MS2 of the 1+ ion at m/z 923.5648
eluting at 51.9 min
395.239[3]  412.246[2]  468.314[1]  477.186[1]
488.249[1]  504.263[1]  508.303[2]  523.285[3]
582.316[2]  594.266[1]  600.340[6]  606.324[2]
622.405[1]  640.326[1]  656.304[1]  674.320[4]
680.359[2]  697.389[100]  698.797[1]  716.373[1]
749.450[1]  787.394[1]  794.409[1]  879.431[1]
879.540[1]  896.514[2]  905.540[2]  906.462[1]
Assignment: LIPPSLQGV
Confidence in the match: fairly high, 95%
PTMs: none | Calculated mass: 922.5488 Da | Bond coverage: 4 of 8 | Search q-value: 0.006 | Protein: Patatin-like phospholipase domain-containing protein 2 (PNPLA2, Q96AD5) | Observed mass: 922.558 Da
Identified fragments:
395.239[3] [n/a]  412.246[2] [n/a]  468.314[1] [n/a]  477.186[1] [n/a]
488.249[1] [n/a]  504.263[1] [n/a]  508.303[2] [b5+]  523.285[3] [PPSLQ internal]
582.316[2] [y6-H2O+]  594.266[1] [n/a]  600.340[6] [y6+]  606.324[2] [n/a]
622.405[1] [n/a]  640.326[1] [n/a]  656.304[1] [n/a]  674.320[4] [n/a]
680.359[2] [y7-NH3+]  697.389[100] [y7+]  698.797[1] [n/a]  716.373[1] [n/a]
749.450[1] [b7+]  787.394[1] [n/a]  794.409[1] [n/a]  879.431[1] [n/a]
879.540[1] [n/a]  896.514[2] [n/a]  905.540[2] [prec-H2O+]  906.462[1] [n/a]

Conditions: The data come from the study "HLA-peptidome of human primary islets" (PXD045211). The sample comes from Homo sapiens. Sample conditions: material: pancreatic islets; clinical group: non-diabetic donor; treatment: none (untreated); extract: HLA class I-bound peptides (W6/32 immunoprecipitation). No protease was used to prepare these peptides. The mass spectrometer was timsTOF SCP.